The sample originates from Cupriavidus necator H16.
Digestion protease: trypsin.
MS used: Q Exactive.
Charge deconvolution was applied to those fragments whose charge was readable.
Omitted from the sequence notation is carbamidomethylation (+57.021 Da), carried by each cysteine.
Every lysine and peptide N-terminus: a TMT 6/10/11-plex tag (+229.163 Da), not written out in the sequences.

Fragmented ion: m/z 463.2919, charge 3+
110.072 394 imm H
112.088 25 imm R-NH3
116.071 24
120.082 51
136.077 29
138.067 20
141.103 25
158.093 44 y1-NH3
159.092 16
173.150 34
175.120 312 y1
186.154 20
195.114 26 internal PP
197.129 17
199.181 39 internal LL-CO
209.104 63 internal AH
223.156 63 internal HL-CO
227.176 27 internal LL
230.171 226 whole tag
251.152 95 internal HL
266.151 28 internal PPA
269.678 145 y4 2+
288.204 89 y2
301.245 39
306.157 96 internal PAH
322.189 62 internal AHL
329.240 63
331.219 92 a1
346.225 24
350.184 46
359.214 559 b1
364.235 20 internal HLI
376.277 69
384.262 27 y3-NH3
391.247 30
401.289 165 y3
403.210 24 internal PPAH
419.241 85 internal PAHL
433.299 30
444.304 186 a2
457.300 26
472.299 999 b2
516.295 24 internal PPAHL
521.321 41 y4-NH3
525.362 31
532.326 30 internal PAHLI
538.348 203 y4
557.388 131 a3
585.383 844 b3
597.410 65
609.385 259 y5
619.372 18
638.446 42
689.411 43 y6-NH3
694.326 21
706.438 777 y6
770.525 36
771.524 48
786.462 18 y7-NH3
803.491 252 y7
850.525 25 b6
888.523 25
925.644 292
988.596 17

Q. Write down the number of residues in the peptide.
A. Residue count: 10.

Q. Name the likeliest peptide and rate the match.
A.
* ELLPPAHLIR	very high, 99%

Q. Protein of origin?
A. Phospho-2-dehydro-3-deoxyheptonate aldolase (aroG, A0AAE5ZC10), residues 16 to 25 (shared; other genes: 1).

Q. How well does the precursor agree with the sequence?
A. m/z (calc) = 463.2923; error = -0.8 ppm.